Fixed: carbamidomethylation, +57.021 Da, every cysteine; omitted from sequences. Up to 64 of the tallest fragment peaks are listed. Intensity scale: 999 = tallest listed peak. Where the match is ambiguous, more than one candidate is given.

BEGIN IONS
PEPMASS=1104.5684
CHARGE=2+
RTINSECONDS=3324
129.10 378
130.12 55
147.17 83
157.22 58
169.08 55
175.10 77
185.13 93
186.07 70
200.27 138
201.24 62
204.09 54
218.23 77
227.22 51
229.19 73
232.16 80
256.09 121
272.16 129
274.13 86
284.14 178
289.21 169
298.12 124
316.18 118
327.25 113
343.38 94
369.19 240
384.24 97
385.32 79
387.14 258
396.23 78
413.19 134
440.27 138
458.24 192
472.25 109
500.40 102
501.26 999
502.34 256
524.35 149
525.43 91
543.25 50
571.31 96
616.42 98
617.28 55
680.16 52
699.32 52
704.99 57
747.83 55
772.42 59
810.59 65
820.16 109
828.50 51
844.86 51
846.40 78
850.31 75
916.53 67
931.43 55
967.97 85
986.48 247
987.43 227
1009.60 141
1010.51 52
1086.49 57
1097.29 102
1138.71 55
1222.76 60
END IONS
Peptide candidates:
  LDSALAKPAVQQPSWDPDAAK: 0.99
Chemical formula: C98H154N26O32
Calculated mass: 2207.1222 Da
Intensity explained: 49%
Backbone bonds with an ion: 12 of 20
Protein: Phospho-2-dehydro-3-deoxyheptonate aldolase AroG (aroG, A0R033)
Measured neutral mass: 2207.122 Da
Residues the ladder does not order: L1-D2, P8-Q12, P13-W15, P17-D18
Annotation:
  147.17 y1
  218.23 y2
  289.21 y3
  501.26 y5
  616.42 y6
  986.48 y9
  229.19 b2
  316.18 b3
  387.14 b4
  500.40 b5
  571.31 b6
  699.32 b7
  1222.76 b12
  129.10 y1-H2O
  272.16 y3-NH3
  298.12 b3-H2O
  369.19 b4-H2O
  472.25 a5
  543.25 a6
  502.34 y5 13C

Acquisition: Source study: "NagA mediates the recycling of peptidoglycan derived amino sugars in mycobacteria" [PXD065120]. Species of origin: Mycolicibacterium smegmatis. Sample details: material: whole cells; medium: Middlebrook 7H9; time: mid-exponential phase (OD600 0.8); genotype: wild type. The proteins were cleaved with trypsin. Tandem mass spectra were obtained on Orbitrap Fusion. Fragment m/z values are accurate only to about 0.5.